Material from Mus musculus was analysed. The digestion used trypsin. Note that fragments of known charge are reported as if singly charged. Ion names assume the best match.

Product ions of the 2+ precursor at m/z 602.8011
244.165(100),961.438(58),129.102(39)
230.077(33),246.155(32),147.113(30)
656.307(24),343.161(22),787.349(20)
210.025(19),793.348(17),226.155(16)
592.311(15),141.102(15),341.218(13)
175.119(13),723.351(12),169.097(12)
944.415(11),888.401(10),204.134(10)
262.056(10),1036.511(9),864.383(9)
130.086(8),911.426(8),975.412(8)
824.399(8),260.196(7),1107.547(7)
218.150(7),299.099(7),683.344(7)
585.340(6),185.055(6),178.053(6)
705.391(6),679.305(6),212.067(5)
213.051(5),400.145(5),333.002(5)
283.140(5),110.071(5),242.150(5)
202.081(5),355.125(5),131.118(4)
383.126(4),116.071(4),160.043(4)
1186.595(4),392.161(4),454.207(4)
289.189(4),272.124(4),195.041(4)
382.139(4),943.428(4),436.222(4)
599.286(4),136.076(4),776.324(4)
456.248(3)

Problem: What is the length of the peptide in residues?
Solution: A total of 11 residues.

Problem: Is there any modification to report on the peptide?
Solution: Modifications to report: none.

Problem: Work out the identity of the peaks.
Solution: 129.102 (y1-H2O+), 130.086 (y1-NH3+), 136.076 (imm Y), 141.102 (a2+), 147.113 (y1+), 169.097 (b2+), 226.155 (y2-H2O+), 244.165 (y2+), 283.140 (b3+), 454.207 (b5+), 683.344 (b7+), 943.428 (b9-H2O+), 944.415 (b9-NH3+), 961.438 (b9+), 1036.511 (y9+), 1107.547 (y10+)

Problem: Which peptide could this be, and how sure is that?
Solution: PANGNTKYDPK (confident)